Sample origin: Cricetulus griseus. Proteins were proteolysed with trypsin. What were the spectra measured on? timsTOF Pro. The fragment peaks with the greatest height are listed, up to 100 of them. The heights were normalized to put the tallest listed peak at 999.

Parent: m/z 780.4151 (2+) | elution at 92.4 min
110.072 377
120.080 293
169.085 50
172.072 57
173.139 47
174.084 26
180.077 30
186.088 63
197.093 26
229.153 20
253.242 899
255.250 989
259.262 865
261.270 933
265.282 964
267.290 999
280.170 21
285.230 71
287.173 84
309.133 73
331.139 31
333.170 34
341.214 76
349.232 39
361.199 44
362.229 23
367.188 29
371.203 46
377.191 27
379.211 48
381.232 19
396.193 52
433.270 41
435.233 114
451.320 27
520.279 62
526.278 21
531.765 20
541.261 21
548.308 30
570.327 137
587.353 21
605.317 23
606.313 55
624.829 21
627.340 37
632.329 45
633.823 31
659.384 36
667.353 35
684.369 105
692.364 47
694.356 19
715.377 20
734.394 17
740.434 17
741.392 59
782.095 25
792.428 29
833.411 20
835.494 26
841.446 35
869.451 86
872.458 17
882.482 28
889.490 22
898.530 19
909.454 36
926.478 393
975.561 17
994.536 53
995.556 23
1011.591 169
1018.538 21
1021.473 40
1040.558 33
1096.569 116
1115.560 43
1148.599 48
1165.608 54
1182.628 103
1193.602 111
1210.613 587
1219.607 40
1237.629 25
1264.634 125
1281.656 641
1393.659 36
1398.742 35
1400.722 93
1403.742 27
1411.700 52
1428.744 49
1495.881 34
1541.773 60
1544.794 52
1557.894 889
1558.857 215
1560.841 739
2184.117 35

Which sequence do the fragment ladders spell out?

Precursor (2+) at m/z 780.4151: neutral mass 1558.816 Da.

b series, N-terminal end first, starting from the mass of a proton (1.007):
b1 362.229: +361.222 = G with the terminal +304.21
b2 433.270: +71.041 = A
b3 570.327: +137.057 = H
b4 684.369: +114.042 = N
b5 741.392: +57.023 = G
b6 869.451: +128.059 = Q
b7 926.478: +57.027 = G
b9 1096.569: +170.091 = a gap (could be A + V, or G + L/I, in either order)
b10 1210.613: +114.044 = N
b11 1281.656: +71.043 = A
MH+ minus water minus the last b ion: 260.16 = a gap (could be F + L/I, in either order)

So far the sequence reads (+304.21)-GAHNGQG{170.091}NA{260.16}, with masses in place of the unread parts.

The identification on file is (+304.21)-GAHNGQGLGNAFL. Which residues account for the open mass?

- LG: calculated 170.106, observed 170.091
- FL: calculated 260.152, observed 260.16
The peptide's calculated mass is 1558.818 Da.

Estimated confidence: 0.99
Fragment annotation:
- imm H, 110.072
- imm F, 120.080
- b1, 362.229
- b2, 433.270
- b6(2+), 435.233
- b8(2+), 520.279
- b3, 570.327
- b11-18(2+), 632.329
- b4-17, 667.353
- b4, 684.369
- b5, 741.392
- b6, 869.451
- b7-17, 909.454
- b7, 926.478
- b9, 1096.569
- a10, 1182.628
- b10-17, 1193.602
- b10, 1210.613
- b11-17, 1264.634
- b11, 1281.656
- b12-17, 1411.700